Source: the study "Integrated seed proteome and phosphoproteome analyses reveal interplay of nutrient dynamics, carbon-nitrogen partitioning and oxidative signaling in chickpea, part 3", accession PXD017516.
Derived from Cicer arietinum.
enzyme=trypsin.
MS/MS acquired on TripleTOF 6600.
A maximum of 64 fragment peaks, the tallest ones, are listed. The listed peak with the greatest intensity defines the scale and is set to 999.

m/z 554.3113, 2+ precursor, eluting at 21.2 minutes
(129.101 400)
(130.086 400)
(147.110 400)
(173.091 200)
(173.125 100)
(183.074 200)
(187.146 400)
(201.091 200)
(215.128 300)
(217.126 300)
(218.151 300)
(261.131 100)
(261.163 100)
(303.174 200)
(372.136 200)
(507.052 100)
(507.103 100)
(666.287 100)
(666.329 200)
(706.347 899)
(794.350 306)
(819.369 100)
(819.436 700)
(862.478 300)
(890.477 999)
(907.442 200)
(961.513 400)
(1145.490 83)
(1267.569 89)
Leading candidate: GRYESLIAAK (prob. 0.90)
Modified residues: none
Molecular formula: C49H82N14O15
Calculated mass: 1106.6084 Da
Precursor error: -0.3 ppm
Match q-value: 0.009
Protein: glutathione transferase (LOC101488943, A0A1S3E0N0)
Position in protein: 216-225
Organism: Cicer arietinum
Measured neutral mass: 1106.608 Da
Residues the ladder does not order: G1-L6
Assigned peaks: {"129.101": "y1-H2O", "130.086": "y1-NH3", "147.110": "y1", "218.151": "y2", "706.347": "b6", "819.436": "b7", "862.478": "a8", "890.477": "b8", "961.513": "b9"}